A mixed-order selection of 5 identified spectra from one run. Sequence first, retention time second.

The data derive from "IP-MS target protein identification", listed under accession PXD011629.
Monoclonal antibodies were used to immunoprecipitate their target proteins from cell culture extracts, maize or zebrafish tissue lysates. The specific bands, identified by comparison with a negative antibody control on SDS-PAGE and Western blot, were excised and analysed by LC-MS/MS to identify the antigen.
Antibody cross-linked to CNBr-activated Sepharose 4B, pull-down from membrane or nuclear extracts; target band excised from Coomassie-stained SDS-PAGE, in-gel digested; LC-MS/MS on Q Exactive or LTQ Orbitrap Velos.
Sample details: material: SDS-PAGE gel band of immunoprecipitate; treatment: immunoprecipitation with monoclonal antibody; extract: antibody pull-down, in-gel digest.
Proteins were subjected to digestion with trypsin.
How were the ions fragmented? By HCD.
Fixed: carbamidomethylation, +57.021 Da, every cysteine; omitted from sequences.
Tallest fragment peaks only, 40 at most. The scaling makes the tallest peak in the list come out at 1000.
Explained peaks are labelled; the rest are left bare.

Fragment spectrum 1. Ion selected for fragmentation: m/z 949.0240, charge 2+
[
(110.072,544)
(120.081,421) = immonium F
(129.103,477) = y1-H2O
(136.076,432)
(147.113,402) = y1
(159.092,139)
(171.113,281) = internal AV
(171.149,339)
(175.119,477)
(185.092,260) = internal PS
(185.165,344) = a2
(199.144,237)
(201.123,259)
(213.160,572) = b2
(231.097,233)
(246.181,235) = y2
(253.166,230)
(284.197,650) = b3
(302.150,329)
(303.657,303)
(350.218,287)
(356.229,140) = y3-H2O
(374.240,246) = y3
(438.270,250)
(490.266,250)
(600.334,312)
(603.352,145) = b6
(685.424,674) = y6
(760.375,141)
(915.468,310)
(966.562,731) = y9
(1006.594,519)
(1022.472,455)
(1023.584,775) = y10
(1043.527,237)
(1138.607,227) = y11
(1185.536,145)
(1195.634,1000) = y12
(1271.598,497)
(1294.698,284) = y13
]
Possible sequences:
* VLAFTAVGDGPPSPTIQVK, probability 99%
Recorded at 48.7 min

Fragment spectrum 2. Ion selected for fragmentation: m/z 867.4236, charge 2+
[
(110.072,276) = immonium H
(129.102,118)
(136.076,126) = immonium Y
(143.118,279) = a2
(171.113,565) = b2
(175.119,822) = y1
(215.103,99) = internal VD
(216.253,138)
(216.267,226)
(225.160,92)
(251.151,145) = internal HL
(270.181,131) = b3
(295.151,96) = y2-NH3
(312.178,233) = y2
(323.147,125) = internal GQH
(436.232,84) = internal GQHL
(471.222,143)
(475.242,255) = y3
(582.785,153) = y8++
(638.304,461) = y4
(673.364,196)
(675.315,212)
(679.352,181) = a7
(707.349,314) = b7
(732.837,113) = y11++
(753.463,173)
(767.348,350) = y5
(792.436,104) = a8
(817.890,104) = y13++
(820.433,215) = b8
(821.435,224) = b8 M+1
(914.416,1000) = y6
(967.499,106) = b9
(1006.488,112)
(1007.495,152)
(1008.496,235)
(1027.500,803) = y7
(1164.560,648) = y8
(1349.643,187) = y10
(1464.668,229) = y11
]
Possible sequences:
* VAVDGQHLFEYYHR, probability 99%
Recorded at 40.4 min

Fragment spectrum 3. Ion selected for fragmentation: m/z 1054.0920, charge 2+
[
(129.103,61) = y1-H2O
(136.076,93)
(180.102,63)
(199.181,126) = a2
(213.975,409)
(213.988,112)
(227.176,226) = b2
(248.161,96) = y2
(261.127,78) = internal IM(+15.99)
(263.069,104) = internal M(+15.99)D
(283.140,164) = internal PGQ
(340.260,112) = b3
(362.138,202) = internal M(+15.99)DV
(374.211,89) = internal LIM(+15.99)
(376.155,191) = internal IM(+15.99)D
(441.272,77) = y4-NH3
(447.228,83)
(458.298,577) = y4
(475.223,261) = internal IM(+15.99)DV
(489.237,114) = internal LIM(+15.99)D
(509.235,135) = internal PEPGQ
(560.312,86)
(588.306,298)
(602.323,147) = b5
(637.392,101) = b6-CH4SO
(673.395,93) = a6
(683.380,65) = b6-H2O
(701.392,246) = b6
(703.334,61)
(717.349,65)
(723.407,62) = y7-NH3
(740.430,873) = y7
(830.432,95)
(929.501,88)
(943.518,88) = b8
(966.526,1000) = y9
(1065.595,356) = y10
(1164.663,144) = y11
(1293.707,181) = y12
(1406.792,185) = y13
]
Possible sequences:
* ILIM(+15.99)DVIEVVPEPGQPLTK, probability 99%
Recorded at 55.9 min

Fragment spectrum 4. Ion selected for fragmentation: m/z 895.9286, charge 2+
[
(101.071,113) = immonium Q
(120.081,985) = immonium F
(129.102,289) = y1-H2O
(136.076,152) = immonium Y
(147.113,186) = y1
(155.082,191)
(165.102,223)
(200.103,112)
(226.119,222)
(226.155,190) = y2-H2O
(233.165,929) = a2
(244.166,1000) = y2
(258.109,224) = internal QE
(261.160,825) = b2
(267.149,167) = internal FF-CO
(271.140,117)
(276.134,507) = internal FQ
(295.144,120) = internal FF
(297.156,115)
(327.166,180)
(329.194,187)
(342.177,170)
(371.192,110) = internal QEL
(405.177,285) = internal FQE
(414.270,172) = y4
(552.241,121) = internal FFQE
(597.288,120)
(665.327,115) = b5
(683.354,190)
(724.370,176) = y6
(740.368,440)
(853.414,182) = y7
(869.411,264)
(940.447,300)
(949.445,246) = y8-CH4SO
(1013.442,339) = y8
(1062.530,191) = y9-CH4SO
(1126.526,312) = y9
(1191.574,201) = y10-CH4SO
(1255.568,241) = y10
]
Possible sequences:
* IFFQELCEYM(+15.99)GLPK, probability 99%
Recorded at 53.0 min

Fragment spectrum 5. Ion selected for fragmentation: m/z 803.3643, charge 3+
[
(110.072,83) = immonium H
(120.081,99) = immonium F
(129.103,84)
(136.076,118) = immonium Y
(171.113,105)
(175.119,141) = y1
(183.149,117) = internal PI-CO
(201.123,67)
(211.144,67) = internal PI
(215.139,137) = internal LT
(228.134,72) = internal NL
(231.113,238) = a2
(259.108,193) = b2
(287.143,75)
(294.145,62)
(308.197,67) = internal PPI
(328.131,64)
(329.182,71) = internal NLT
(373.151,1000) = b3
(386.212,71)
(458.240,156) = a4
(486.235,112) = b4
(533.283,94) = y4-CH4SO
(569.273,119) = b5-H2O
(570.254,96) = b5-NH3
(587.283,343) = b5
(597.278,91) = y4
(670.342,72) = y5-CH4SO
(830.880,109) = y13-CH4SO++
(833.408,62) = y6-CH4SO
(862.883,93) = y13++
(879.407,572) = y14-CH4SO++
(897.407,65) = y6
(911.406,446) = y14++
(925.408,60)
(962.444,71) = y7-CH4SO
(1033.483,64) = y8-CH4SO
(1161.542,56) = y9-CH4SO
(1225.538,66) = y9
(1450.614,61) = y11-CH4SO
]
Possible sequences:
* (-17.03)-QFNLTPPICEQAEYHM(+15.99)FQR, probability 99%
Recorded at 51.2 min